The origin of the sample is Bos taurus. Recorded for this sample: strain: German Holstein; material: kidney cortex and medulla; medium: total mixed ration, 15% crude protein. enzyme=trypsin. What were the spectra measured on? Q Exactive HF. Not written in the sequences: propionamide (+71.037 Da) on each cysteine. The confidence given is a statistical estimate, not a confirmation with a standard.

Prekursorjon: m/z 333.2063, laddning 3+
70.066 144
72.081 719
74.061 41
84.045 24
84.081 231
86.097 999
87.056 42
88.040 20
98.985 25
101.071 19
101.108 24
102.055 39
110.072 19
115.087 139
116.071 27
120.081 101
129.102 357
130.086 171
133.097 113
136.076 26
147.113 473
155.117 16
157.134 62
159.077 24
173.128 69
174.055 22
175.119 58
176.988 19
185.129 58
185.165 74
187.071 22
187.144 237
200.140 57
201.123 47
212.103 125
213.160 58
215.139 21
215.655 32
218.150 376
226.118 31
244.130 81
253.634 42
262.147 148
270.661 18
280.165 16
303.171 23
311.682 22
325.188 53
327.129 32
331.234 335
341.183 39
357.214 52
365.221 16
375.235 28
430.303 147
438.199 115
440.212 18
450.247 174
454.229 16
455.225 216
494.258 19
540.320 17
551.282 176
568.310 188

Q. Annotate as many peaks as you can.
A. {"y1 +K": 147.113, "y1^2+": 74.061, "y2 +A": 218.150, "y3 +I": 331.234, "y4 +V": 430.303, "y4^2+": 215.655, "b2 +KD": 244.130, "b3 +P": 341.183, "b4 +N": 455.225, "b5 +I": 568.310, "y1-H2O": 129.102, "y1-NH3": 130.086, "y2-H2O": 200.140, "y2-NH3": 201.123, "b2-H2O": 226.118, "b4-NH3": 438.199, "b5-NH3": 551.282, "b6-H2O^2+": 325.188, "a1": 101.108, "IA-CO internal": 157.134, "IA internal": 185.129, "IV-CO internal": 185.165, "PN internal": 212.103, "IV internal": 213.160, "DPN internal": 327.129, "DPNI internal": 440.212, "imm. P": 70.066, "imm. V": 72.081, "imm. K-NH3": 84.081, "imm. L/I": 86.097, "imm. N": 87.056, "imm. D": 88.040}

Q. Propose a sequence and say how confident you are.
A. {"KDPNIVIAK": 0.99}

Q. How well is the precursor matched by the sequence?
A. The computed m/z is 333.2062; the error is therefore +0.3 ppm.

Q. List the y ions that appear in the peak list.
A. y1, y2, y3 and y4.

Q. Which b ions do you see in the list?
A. b2, b3, b4 and b5.